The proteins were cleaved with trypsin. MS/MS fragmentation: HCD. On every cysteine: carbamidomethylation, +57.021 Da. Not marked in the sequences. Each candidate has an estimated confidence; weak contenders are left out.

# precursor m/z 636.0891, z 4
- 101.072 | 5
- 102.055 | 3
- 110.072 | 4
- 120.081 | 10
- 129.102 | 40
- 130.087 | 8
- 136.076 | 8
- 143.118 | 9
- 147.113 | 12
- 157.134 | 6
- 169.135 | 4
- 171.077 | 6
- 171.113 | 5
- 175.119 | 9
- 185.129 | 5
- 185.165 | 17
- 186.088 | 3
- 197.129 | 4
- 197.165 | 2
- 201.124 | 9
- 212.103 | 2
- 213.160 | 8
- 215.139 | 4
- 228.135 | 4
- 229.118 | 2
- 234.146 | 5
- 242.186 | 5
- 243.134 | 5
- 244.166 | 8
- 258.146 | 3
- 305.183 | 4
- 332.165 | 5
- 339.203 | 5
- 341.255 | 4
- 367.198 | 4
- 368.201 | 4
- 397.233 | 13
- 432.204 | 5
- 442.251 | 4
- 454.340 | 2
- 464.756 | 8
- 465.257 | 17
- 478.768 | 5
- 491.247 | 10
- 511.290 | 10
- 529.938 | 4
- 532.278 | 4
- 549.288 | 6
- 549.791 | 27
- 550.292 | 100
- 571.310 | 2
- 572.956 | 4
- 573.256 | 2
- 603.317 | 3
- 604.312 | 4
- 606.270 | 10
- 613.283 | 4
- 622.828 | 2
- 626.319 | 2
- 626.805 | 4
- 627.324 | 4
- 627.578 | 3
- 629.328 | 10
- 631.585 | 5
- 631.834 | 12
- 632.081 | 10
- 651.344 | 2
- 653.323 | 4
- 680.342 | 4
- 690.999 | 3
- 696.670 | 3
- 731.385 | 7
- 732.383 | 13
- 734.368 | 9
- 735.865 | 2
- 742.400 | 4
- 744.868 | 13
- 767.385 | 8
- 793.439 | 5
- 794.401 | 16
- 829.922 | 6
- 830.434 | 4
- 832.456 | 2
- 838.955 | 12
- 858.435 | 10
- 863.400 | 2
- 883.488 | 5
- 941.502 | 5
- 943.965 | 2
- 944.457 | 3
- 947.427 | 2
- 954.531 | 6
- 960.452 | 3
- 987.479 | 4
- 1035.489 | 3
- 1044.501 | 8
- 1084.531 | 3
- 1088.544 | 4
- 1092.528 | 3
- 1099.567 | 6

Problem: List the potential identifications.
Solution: KLVINSGNGAVEDRKPSGLN(+0.98)GEASK [confident, 99%]

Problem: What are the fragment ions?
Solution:
ion	m/z
immonium E	102.055
y1-18	129.102
y1-17	130.087
y1	147.113
GAV internal	228.135
y2	234.146
b2	242.186
SGL internal	258.146
y3	305.183
b3	341.255
y9(2+)	432.204
b9(2+)	442.251
b4	454.340
y5	491.247
y15(3+)	529.938
y6	606.270
y12(2+)	622.828
precursor-18(4+)	631.585
precursor-17(4+)	631.834
precursor-17(4+) 13C	632.081
y13(2+)	680.342
y21(3+)	696.670
y22(3+)	734.368
y14-18(2+)	735.865
y14(2+)	744.868
y23(3+)	767.385
y15(2+)	794.401
y16(2+)	829.922
y17(2+)	858.435
y9	863.400
b9	883.488
y19(2+)	943.965
b10	954.531
y10	960.452
y20(2+)	987.479
y21-18(2+)	1035.489
y21(2+)	1044.501
y11	1088.544
y22-17(2+)	1092.528

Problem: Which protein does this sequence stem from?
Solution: CD44 antigen (CD44, P16070), residues 681 to 705.

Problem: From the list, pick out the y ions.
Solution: y1, y2, y3, y5, y6, y9, y10, y11, y12, y13, y14, y15, y16, y17, y19, y20, y21, y22 and y23.